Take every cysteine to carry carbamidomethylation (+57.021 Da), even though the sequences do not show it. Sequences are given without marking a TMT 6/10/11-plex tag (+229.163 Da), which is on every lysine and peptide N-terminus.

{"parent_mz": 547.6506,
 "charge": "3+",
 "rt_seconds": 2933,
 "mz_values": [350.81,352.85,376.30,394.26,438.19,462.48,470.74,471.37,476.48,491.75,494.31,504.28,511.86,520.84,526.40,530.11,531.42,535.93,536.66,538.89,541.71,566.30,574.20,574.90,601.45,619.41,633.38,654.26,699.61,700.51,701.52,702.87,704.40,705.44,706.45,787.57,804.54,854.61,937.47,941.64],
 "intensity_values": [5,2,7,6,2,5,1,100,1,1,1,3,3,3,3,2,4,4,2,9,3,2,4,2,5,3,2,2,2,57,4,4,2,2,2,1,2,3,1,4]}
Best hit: NVSAVPGPADQK [confident, 99%]
Chemical formula: C66[13C]8H123N17[15N]2O22 | Theoretical neutral mass: 1639.9299 Da | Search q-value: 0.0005 | Taxon: Homo sapiens | Order taken from the database: N1-A4, P6-G7, P8-A9, D10-Q11
Matched peaks: y1 (376.30), y5^2+ (394.26), y7^2+ (471.37), y8^2+ (520.84), y3 (619.41), b11^2+ (633.38), b5 (700.51), b5 isotope (701.52), b7 (854.61), y7 (941.64)

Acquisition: The sample derives from Homo sapiens. Conditions of this sample: run type: fraction series; strain: Jurkat; material: cells; health: T-cell acute lymphoblastic leukemia cell line; time: 4 hours; tmt channels: vehicle (DMSO) x3, ALV1 1 µM, ALV2 1 µM; fraction: 18. Proteolysis was carried out with trypsin. These are CID spectra acquired on Orbitrap Fusion Lumos. Fragments were measured at unit resolution, so match them within 0.5 m/z.